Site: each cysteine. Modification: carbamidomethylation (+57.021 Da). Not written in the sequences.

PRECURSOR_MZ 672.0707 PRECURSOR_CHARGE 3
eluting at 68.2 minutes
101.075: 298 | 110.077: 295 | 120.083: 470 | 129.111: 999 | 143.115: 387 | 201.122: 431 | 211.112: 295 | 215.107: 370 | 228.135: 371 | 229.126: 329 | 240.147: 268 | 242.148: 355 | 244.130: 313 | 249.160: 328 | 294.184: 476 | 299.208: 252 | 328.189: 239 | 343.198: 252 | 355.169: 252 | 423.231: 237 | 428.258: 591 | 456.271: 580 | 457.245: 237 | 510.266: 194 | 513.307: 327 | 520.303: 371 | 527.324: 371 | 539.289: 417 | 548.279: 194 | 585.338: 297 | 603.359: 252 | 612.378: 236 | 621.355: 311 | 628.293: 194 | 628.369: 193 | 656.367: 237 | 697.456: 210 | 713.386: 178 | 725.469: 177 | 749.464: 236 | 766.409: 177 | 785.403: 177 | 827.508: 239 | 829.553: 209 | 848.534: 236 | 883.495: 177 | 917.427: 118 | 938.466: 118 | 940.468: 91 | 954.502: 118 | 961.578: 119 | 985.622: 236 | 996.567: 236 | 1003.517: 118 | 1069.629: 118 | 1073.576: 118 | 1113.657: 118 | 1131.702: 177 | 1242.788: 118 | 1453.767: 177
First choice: GLKEVEVQLGIVKDVLFK (99%)
Modifications: none
Molecular formula: C94H160N22O26
Calculated monoisotopic mass: 2013.1874 Da
Intensity explained: 28%
Cleavages seen: 10 of 17
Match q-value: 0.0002
Protein: Coiled-coil domain-containing protein 39 (Ccdc39, Q9D5Y1)
Position in protein: 387-404
Observed mass: 2013.190 Da
Order taken from the database: G1-K3, V7-Q8, G10-I11, D14-L16, F17-K18
Assignments:
b4 428.26
y2 294.18
imm(F) 120.08
b5 527.32
y5 621.36
b3 299.21
internal-VKD 343.20
y5-H2O 603.36
internal-VEV 328.19
b6 656.37
y6 749.46
y7 848.53
b9 996.57
a6 628.37
b8 883.50

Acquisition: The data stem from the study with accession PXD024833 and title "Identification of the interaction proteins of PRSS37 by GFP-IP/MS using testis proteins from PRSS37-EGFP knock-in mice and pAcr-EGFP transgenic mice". The sample analysed here came from Mus musculus. Experimental condition: material: testis; genotype: pAcr-EGFP transgenic; extract: anti-GFP immunoprecipitation. For digestion, trypsin was used. For these measurements the instrument was TripleTOF 5600.